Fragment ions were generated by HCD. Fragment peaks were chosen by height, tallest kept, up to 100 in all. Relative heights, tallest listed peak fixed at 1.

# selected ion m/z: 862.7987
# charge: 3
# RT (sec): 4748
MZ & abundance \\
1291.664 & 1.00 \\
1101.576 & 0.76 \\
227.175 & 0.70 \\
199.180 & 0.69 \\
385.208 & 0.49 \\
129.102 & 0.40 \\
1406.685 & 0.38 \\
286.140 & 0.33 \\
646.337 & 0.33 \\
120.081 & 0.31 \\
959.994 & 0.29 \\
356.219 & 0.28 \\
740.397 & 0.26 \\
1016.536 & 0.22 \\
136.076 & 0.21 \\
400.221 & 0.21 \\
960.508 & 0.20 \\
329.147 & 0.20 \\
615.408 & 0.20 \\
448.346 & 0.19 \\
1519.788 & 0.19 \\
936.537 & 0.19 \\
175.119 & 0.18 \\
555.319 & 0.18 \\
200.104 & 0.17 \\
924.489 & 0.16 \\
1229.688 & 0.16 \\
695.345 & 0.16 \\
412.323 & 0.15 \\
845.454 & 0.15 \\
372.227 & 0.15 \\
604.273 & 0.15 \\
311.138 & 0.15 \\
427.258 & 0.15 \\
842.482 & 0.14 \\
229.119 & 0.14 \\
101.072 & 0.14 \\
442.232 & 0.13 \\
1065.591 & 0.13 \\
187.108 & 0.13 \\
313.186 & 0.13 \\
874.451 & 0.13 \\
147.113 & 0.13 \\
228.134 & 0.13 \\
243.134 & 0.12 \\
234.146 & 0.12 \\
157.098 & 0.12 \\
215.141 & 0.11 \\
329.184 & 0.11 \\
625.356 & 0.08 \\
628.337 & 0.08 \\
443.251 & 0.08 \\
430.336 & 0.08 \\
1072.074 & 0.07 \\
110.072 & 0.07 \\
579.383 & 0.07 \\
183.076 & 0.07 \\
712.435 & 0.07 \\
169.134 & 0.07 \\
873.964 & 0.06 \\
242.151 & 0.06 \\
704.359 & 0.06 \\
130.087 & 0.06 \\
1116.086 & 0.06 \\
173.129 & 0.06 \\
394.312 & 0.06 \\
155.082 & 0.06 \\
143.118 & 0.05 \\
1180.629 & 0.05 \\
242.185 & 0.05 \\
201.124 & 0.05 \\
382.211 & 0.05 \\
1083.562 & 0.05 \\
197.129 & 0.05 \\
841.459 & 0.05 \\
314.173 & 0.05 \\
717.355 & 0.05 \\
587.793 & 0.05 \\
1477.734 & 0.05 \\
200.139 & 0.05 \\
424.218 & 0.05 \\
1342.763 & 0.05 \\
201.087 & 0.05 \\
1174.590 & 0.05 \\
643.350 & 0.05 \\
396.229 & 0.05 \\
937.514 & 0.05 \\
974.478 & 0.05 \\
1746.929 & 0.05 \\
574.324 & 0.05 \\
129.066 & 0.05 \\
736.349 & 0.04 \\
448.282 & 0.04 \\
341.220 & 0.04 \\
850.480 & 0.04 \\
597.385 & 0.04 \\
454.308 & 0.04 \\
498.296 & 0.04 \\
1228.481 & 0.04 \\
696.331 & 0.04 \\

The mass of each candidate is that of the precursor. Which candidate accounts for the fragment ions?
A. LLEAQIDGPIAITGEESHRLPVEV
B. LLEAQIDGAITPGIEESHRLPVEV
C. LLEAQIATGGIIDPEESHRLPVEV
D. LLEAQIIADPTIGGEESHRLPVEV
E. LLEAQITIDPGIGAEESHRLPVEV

Answer C: LLEAQIATGGIIDPEESHRLPVEV. Matches (b and y ions) = 14 for A, 13 for B, 19 for C, 11 for D and 11 for E.

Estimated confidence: 0.99
Ions assigned: y4+ at 443.251, y6+ at 712.435, y8+ at 936.537, y11+ at 1291.664, y11++ at 646.337, y12+ at 1406.685, y13+ at 1519.788, y15++ at 845.454, y16+ at 1746.929, y16++ at 873.964, y17++ at 924.489, y18++ at 959.994, y19++ at 1016.536, y21++ at 1116.086, y22++ at 1180.629, b2+ at 227.175, b3+ at 356.219, b4+ at 427.258, b5+ at 555.319, y2-H2O+ at 229.119, y12-NH3++ at 695.345, y20-NH3++ at 1072.074, b10-NH3+ at 937.514, a2+ at 199.180, int GGI at 228.134, int EAQ-H2O at 311.138, int AQI at 313.186, int LEA at 314.173, int EAQ at 329.147, int TGGI at 329.184, int GGII at 341.220, int LEAQ at 442.232, imm. Q at 101.072, imm. H at 110.072